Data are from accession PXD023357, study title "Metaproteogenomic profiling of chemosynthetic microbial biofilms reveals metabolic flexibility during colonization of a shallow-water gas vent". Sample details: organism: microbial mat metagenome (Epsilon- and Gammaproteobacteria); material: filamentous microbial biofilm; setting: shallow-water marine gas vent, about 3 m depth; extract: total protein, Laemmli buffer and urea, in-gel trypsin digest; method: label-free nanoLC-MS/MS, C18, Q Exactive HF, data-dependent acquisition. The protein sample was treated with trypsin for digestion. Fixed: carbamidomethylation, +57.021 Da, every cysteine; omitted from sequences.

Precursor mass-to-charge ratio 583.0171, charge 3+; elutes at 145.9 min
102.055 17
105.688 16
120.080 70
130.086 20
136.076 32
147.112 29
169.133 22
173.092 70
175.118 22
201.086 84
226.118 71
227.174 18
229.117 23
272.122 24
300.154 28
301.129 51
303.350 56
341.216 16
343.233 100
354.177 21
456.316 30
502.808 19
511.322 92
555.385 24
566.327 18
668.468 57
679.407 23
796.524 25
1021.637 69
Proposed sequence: AEALDLLPQQLVLPVK
Probability correct: 0.99
Elemental formula: C81H139N19O23; Precursor neutral mass: 1746.029 Da; Residues whose order the peaks leave open: A1-E2, L4-L7, P8-Q9, P14-V15
Ion assignments:
y1 147.112
y3 343.233
y4 456.316
y5 555.385
y6 668.468
y7 796.524
y9 1021.637
y9^2 511.322
b2 201.086
b3 272.122
y1-NH3 130.086
y9-NH3^2 502.808
a2 173.092
int. PQ 226.118
int. LL 227.174
int. LD 229.117
int. ALD 300.154
int. QLV 341.216
int. PQQ 354.177
int. PQQLV 566.327
int. PQQLVL 679.407
immonium E 102.055